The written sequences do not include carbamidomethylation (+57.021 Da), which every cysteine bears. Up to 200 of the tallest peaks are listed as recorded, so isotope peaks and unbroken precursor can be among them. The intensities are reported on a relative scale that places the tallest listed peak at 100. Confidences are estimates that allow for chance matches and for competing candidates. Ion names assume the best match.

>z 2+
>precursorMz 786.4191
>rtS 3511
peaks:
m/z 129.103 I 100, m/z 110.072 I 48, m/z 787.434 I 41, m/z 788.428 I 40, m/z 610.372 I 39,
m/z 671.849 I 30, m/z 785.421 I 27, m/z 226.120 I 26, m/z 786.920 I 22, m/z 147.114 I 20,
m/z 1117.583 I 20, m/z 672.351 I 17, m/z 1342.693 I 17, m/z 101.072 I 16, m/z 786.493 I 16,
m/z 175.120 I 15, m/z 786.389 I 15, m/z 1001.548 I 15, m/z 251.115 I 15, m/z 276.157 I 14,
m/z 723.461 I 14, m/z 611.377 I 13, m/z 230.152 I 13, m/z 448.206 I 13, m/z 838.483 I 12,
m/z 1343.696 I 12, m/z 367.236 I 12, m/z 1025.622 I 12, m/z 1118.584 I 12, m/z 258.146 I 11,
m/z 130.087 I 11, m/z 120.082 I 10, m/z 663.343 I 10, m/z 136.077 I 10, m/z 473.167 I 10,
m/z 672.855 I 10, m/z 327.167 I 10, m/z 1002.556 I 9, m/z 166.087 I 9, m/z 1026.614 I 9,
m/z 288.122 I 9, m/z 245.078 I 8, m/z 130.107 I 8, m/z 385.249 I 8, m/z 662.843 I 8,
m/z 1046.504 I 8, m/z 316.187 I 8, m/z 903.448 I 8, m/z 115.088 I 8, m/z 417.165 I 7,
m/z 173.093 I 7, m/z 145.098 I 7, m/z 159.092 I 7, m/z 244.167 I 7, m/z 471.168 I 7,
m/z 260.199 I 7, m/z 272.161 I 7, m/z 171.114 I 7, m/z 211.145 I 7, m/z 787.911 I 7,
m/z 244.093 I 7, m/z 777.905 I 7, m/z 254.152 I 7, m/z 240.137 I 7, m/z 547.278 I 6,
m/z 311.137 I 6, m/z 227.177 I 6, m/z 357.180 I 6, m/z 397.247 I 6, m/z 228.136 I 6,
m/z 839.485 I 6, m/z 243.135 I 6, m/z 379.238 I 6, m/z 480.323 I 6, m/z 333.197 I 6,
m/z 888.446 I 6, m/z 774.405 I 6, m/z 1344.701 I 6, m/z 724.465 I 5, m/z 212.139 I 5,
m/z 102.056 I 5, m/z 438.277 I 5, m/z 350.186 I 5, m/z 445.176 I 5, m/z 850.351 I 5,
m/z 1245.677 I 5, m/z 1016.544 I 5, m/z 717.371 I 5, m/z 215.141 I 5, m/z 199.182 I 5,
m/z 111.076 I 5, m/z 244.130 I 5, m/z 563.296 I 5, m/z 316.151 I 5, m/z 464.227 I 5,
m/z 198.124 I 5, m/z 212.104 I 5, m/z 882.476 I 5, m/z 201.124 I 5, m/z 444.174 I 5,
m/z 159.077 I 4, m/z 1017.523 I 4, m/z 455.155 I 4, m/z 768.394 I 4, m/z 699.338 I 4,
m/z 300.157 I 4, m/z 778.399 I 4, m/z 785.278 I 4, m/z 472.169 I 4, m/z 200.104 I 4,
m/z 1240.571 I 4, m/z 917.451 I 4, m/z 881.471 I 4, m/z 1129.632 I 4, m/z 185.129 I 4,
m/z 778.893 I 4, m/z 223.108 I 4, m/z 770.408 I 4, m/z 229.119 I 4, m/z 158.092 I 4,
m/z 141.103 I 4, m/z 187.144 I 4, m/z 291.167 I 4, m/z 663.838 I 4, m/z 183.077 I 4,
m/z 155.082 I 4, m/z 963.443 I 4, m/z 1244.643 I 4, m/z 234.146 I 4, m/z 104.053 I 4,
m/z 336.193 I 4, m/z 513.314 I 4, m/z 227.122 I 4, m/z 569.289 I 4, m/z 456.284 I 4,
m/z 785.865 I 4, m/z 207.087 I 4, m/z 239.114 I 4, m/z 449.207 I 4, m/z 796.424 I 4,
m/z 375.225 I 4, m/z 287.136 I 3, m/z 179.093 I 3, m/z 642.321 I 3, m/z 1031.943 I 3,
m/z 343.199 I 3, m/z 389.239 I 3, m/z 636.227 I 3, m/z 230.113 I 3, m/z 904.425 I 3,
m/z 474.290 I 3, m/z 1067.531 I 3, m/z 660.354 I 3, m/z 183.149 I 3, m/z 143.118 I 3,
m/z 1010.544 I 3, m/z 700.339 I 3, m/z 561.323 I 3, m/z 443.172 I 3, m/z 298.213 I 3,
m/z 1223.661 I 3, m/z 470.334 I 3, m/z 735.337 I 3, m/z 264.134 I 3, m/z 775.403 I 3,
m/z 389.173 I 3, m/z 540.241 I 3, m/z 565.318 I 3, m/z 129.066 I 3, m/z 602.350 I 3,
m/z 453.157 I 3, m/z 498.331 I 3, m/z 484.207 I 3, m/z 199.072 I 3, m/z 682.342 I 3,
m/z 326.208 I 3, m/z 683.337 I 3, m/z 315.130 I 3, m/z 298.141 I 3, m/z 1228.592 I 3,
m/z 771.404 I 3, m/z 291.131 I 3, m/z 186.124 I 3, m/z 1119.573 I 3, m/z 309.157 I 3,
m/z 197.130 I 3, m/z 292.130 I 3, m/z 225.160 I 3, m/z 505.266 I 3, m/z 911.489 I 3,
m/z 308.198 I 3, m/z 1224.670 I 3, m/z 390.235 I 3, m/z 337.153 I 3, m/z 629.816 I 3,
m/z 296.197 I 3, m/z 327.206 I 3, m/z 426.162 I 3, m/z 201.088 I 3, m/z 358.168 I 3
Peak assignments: 147.11 [y1], 276.16 [y2], 448.21 [y4], 547.28 [y5], 774.41 [y7], 903.45 [y8], 1117.58 [y10], 1342.69 [y12], 671.85 [y12^2+], 230.15 [b2], 327.21 [b3], 129.10 [y1-18], 130.09 [y1-17], 258.15 [y2-18], 662.84 [y12-18^2+], 663.34 [y12-17^2+], 212.14 [b2-18], 777.91 [parent-17^2+], 309.16 [internal PQT-18], 327.17 [internal PQT], 343.20 [internal QTL], 357.18 [internal LEN], 683.34 [internal PQTLEN], 101.07 [imm Q], 102.06 [imm E], 130.11 [y1-18 M+1], 449.21 [y4 M+1], 672.35 [y12^2+ M+1], 672.86 [y12^2+ M+2], 775.40 [y7 M+1], 1118.58 [y10 M+1], 1343.70 [y12 M+1], 1344.70 [y12 M+2]
First choice: TKPQTLENLVGDEK
ID confidence: confident
PTMs: none
Calculated mass: 1570.8203 Da
Error: +2.2 ppm
Share of listed intensity explained: 28%
Protein match: Uncharacterized protein (CAALFM_C500160WA, A0A1D8PMU3)
Species: Candida albicans

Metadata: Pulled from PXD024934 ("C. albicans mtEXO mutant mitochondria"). The analysed material came from Candida albicans. The sample: material: isolated mitochondria; extract: FASP trypsin digest. Proteins were proteolysed with trypsin. For these measurements the instrument was LTQ Orbitrap Elite and fragmentation was done by HCD.